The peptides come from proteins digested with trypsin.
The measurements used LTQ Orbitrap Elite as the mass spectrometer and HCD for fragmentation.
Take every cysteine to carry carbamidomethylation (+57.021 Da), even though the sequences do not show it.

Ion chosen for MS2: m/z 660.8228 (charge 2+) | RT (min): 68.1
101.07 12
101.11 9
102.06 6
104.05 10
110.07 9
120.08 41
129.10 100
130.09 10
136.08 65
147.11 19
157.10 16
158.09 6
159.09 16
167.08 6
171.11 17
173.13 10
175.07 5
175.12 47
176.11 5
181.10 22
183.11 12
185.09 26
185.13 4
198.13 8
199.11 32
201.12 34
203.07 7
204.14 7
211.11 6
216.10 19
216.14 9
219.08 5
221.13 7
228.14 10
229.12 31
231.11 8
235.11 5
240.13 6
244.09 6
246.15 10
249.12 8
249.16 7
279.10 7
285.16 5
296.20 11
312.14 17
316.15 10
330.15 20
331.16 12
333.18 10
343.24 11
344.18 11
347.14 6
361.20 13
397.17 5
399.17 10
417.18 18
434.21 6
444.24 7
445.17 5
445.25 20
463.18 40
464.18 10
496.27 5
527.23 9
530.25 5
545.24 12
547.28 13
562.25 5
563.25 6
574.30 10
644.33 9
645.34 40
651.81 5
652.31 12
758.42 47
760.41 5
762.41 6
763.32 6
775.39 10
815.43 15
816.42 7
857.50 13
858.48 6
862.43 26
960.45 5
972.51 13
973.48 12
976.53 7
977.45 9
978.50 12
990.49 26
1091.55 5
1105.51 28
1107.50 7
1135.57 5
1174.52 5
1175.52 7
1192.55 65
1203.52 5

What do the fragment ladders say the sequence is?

Since the precursor at m/z 660.8228 has charge 2+, its neutral mass is 1319.631 Da.

With water plus a proton (19.018) as the starting point, the y ladder from the C-terminus reads:
y1 175.12: +156.10 = R
y2 361.20: +186.08 = W
y3 547.28: +186.08 = W
y5 775.39: +228.11 = perhaps D + L/I, or E + V, or M + P (order unknown)
y6 862.43: +87.04 = S
y7 990.49: +128.06 = Q
y8 1105.51: +115.02 = D
y9 1192.55: +87.04 = S
What is left from the last y ion to MH+: 128.09 = K

b series from the N-terminal end, starting value H+ (1.007):
b2 216.14: +215.13 = perhaps K + S (order unknown)
b3 331.16: +115.02 = D
b? 960.45: +629.29 = residues not identified by this step
Last b ion to whole peptide (MH+, less water): 342.18 = perhaps R + W (order unknown)

Putting the steps together: KSDQS(228.11 Da)WWR. This is not a full sequence.

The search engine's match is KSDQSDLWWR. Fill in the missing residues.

DL accounts for the 228.11 gap (calc. 228.111).
Its calculated mass is 1319.626 Da, and the precursor gives 1319.631.

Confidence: 99%
Marked peaks: 1192.55 is y9 | 175.12 is y1 | 199.11 is b2-NH3 | 1105.51 is y8 | 990.49 is y7 | 862.43 is y6 | 159.09 is immonium W | 361.20 is y2 | 547.28 is y3 | 331.16 is b3 | 101.07 is immonium Q | 652.31 is parent-NH3^2+ | 344.18 is y2-NH3 | 775.39 is y5 | 316.15 is SDL internal | 101.11 is a1 | 216.14 is b2 | 198.13 is b2-H2O | 1175.52 is y9-NH3 | 158.09 is y1-NH3 | 960.45 is b8 | 530.25 is y3-NH3 | 651.81 is parent-H2O^2+